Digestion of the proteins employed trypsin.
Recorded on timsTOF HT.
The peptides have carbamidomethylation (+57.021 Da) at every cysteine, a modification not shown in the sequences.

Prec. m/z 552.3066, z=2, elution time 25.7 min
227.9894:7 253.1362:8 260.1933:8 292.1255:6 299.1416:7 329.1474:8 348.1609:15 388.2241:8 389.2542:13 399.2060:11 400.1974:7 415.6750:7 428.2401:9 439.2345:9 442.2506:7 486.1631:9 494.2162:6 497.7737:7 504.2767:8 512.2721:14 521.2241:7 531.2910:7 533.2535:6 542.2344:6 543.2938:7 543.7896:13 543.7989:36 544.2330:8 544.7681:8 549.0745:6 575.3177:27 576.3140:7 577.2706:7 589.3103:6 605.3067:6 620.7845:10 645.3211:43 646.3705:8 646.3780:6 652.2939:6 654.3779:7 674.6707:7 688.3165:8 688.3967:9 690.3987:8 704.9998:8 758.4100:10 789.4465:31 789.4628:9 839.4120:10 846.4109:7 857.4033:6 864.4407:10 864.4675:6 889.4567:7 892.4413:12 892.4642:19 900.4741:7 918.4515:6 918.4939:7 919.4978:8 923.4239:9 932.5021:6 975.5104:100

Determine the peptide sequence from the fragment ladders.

Precursor (2+) at m/z 552.3066: neutral mass 1102.599 Da.

y series, C-terminal residue first, counted from water plus a proton (19.018):
y 389.2542: +370.2364 = an unresolved gap
y 504.2767: +115.0225 = D
y 575.3177: +71.0410 = A
y 688.3967: +113.0790 = L/I
y 789.4465: +101.0498 = T
y 918.4939: +129.0474 = E
y 975.5104: +57.0165 = G
Taking the last y ion from MH+ leaves 128.10 = K

These singly charged ions give only part of the sequence: KGETLAD[370.2364 Da]. L is written for L/I.

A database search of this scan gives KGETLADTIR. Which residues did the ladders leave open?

370.2364 Da is TIR, whose residues add up to 370.233.
Calculated mass 1102.598 Da; observed 1102.599 Da.

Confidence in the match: very strong
Matched peaks: 389.2542 (y3), 400.1974 (b8-NH3++), 504.2767 (y4), 512.2721 (b5-NH3), 543.2938 (precursor-H2O++), 543.7896 (precursor-NH3++), 575.3177 (y5), 688.3967 (y6), 789.4465 (y7), 900.4741 (y8-H2O), 918.4939 (y8), 919.4978 (y8 iso1), 975.5104 (y9)